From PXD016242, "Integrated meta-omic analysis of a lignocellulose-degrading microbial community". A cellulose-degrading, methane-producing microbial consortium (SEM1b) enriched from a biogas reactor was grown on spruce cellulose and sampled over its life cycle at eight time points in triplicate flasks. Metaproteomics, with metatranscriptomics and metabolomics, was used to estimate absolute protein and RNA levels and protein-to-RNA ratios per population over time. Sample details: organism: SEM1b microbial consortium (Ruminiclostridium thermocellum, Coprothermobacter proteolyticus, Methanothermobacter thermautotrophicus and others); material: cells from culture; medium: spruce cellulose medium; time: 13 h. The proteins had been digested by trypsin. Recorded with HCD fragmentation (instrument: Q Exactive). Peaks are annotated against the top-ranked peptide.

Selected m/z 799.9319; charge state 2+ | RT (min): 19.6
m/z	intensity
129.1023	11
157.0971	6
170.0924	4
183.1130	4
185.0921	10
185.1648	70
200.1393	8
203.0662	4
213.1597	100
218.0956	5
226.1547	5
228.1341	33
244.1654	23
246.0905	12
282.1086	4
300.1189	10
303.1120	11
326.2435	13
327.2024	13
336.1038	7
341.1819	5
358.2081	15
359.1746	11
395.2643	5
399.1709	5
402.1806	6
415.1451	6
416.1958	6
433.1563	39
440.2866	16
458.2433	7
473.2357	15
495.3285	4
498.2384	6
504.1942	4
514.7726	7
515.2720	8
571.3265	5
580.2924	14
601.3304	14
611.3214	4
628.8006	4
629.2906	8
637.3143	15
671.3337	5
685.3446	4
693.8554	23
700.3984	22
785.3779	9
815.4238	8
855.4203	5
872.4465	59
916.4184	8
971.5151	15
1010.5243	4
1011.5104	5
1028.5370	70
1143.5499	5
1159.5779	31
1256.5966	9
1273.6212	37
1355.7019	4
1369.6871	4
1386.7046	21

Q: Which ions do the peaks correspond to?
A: y2 at 244.1654 | y3 at 358.2081 | y4 at 473.2357 | y5 at 601.3304 | y6 at 700.3984 | y7 at 815.4238 | y8 at 872.4465 | y9 at 971.5151 | y10 at 1028.5370 | y10++ at 514.7726 | y11 at 1159.5779 | y11++ at 580.2924 | y12 at 1273.6212 | y12++ at 637.3143 | y13 at 1386.7046 | y13++ at 693.8554 | b2 at 213.1597 | b3 at 326.2435 | b4 at 440.2866 | b5 at 571.3265 | b13 at 1355.7019 | y1-H2O at 129.1023 | y2-H2O at 226.1547 | y3-NH3 at 341.1819 | y8-NH3 at 855.4203 | y10-H2O at 1010.5243 | y10-NH3 at 1011.5104 | y12-NH3 at 1256.5966 | y12-NH3++ at 628.8006 | y13-NH3 at 1369.6871 | y13-NH3++ at 685.3446 | b6-NH3 at 611.3214 | a2 at 185.1648 | int. GV at 157.0971 | int. LN-CO at 200.1393 | int. NM-CO at 218.0956 | int. LN at 228.1341 | int. NM at 246.0905 | int. NMG at 303.1120 | int. VLN at 327.2024 | int. LNM at 359.1746 | int. NMGV at 402.1806 | int. LNMG at 416.1958 | int. VLNM at 458.2433 | y10++ isotope at 515.2720

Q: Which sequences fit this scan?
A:
* IVLNMGVGDVKDNPK (0.99)